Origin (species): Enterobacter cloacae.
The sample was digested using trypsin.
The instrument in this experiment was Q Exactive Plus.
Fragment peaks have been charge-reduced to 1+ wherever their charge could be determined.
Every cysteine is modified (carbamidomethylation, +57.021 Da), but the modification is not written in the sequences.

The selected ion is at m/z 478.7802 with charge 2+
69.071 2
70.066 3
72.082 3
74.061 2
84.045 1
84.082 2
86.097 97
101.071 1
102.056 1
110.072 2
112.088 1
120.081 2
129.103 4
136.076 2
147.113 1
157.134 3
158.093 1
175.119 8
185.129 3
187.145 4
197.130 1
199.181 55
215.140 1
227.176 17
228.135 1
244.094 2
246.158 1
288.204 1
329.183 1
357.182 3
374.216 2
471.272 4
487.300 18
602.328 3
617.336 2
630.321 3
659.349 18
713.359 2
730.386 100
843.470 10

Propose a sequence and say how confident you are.
IIAGDIQAR [99%]

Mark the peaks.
{"y1": 175.119, "y2": 246.158, "y3": 374.216, "y4": 487.300, "y5": 602.328, "y6": 659.349, "y7": 730.386, "y8": 843.470, "b2": 227.176, "y1-17": 158.093, "y7-17": 713.359, "a2": 199.181, "int(IA-28)": 157.134, "int(IA)": 185.129, "int(AGD)": 244.094, "Q-17 immonium": 84.045, "L/I immonium": 86.097, "Q immonium": 101.071, "R-17 immonium": 112.088}

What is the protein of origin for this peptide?
Transcription accessory protein (yhgF, A0A144KIJ3), residues 9 to 17; the same sequence is also encoded elsewhere (other genes: 2).

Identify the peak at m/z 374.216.
Assignment for m/z 374.216: y3, i.e. the last 3 residues (QAR), charge 1+.

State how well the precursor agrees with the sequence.
From the calculated m/z, 478.7798, an error of +0.8 ppm follows.

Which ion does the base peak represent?
The ion y7 accounts for m/z 730.386: the last 7 residues (AGDIQAR), charge 1+.